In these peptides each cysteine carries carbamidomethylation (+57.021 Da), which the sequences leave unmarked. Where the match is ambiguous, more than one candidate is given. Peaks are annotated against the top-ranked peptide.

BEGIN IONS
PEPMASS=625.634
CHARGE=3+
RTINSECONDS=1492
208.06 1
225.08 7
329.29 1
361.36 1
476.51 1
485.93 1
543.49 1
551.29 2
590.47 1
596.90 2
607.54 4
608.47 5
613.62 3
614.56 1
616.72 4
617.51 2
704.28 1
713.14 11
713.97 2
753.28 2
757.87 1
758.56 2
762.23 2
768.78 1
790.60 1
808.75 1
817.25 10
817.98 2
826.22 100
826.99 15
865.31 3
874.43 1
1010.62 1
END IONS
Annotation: 613.62 is y5; 713.14 is y12 2+; 826.22 is y14 2+ +PE; 551.29 is y14 3+; 596.90 is y15 3+ +H; 225.08 is b2 +SH; 865.31 is b15 2+; 817.25 is y14-H2O 2+; 614.56 is y5 13C
Candidates, best first:
#1 SHPEPIEDNDKHDTIK (confidence 0.95)
Mods: none; Elemental formula: C79H123N23O30; Share of listed intensity explained: 72%; Cleavages seen: 5 of 15; Protein match: Elastin-binding protein EbpS (ebpS, A6QH29); Residues: 128-143; Taxon: Staphylococcus aureus

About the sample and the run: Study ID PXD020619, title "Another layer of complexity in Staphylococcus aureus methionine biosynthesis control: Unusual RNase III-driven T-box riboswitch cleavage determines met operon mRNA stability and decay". Sample organism: Staphylococcus aureus subsp. aureus str. Newman. Protease: trypsin. Fragmentation technique: CID. Expect fragment mass errors of up to 0.5 m/z.